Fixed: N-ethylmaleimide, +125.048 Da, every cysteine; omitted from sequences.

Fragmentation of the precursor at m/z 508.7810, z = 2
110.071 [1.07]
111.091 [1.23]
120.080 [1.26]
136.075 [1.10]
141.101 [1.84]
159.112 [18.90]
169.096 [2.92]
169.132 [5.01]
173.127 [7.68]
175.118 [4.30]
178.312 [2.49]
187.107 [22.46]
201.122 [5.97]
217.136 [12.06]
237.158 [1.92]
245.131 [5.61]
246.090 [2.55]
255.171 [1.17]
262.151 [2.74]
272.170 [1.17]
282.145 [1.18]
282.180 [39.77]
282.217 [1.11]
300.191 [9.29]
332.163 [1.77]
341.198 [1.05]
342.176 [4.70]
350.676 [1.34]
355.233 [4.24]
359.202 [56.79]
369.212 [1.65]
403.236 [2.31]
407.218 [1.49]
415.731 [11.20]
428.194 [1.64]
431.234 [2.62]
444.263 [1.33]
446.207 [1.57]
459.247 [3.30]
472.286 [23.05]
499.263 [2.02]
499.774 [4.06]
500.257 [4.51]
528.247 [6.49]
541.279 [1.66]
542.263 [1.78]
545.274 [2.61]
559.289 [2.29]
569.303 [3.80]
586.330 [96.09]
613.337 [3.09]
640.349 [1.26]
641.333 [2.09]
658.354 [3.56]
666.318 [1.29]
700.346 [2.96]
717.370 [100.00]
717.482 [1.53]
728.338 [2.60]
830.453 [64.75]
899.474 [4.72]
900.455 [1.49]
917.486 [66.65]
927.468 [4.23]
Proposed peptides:
* VSLMNLPSR - 99%
Modifications: none
Molecular formula: C43H77N13O13S
Calculated monoisotopic mass: 1015.5485 Da
Explained intensity: 92%
Cleavages seen: 8 of 8
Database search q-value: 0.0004
Species: Rhodotorula toruloides
Order not shown by the fragments: none
Ion assignments:
110.071 [1.07] [?]
111.091 [1.23] [?]
120.080 [1.26] [?]
136.075 [1.10] [?]
141.101 [1.84] [?]
159.112 [18.90] [a2]
169.096 [2.92] [b2-H2O]
169.132 [5.01] [?]
173.127 [7.68] [internal SL-CO]
175.118 [4.30] [y1]
178.312 [2.49] [?]
187.107 [22.46] [b2]
201.122 [5.97] [internal SL]
217.136 [12.06] [internal LM-CO]
237.158 [1.92] [?]
245.131 [5.61] [internal LM]
246.090 [2.55] [internal MN]
255.171 [1.17] [?]
262.151 [2.74] [y2]
272.170 [1.17] [?]
282.145 [1.18] [?]
282.180 [39.77] [b3-H2O]
282.217 [1.11] [?]
300.191 [9.29] [b3]
332.163 [1.77] [internal SLM]
341.198 [1.05] [?]
342.176 [4.70] [y3-NH3]
350.676 [1.34] [y6-NH3^2]
355.233 [4.24] [?]
359.202 [56.79] [y3]
369.212 [1.65] [?]
403.236 [2.31] [a4]
407.218 [1.49] [y7-NH3^2]
415.731 [11.20] [y7^2]
428.194 [1.64] [?]
431.234 [2.62] [b4]
444.263 [1.33] [?]
446.207 [1.57] [internal SLMN]
459.247 [3.30] [y8^2]
472.286 [23.05] [y4]
499.263 [2.02] [?]
499.774 [4.06] [precursor-H2O^2]
500.257 [4.51] [?]
528.247 [6.49] [b5-NH3]
541.279 [1.66] [?]
542.263 [1.78] [?]
545.274 [2.61] [b5]
559.289 [2.29] [?]
569.303 [3.80] [y5-NH3]
586.330 [96.09] [y5]
613.337 [3.09] [?]
640.349 [1.26] [b6-H2O]
641.333 [2.09] [b6-NH3]
658.354 [3.56] [b6]
666.318 [1.29] [?]
700.346 [2.96] [y6-NH3]
717.370 [100.00] [y6]
717.482 [1.53] [?]
728.338 [2.60] [?]
830.453 [64.75] [y7]
899.474 [4.72] [y8-H2O]
900.455 [1.49] [y8-NH3]
917.486 [66.65] [y8]
927.468 [4.23] [?]

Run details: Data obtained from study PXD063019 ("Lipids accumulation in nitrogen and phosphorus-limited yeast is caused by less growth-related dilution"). The study covers Yarrowia lipolytica and Rhodotorula toruloides. Sample details: strain: IFO0880; material: cells; method: label-free data-dependent acquisition, Orbitrap Fusion Lumos. The proteins were cleaved with trypsin. How were the ions fragmented? By HCD.